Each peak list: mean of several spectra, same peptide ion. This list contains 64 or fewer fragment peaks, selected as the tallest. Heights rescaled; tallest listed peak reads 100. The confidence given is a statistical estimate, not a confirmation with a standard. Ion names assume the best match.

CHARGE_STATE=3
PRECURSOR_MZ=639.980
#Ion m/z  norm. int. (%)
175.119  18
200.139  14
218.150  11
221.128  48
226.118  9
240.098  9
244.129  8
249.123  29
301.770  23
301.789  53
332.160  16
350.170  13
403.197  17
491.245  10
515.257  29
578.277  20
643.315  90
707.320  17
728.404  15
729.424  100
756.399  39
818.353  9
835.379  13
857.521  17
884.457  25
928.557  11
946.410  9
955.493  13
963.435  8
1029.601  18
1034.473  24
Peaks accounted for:
- y_2, 218.150
- y_5, 491.245
- y_6, 578.277
- y_7, 707.320
- y_8, 835.379
- y_9, 963.435
- y_10, 1034.473
- b_4, 515.257
- b_5, 643.315
- b_6, 756.399
- b_7, 884.457
- b_8, 955.493
- y_2-H2O, 200.139
- y_8-NH3, 818.353
- y_9-NH3, 946.410
- a_6, 728.404
- internal-DK, 244.129
Assignment: RQTEQLQAQQESSADKA
Confidence: firm
PTMs: none; Chemical formula: C76H128N26O32; Theoretical neutral mass: 1916.9188 Da; Cleavages seen: 10 of 16; From protein: Putative symporter YfeH (yfeH, P39836); Location: 316-332; Organism: Escherichia coli; Order not fixed by the main ion series: R1-E4, S13-D15, K16-A17

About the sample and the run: Sample species: Escherichia coli. Fragmentation was done with HCD.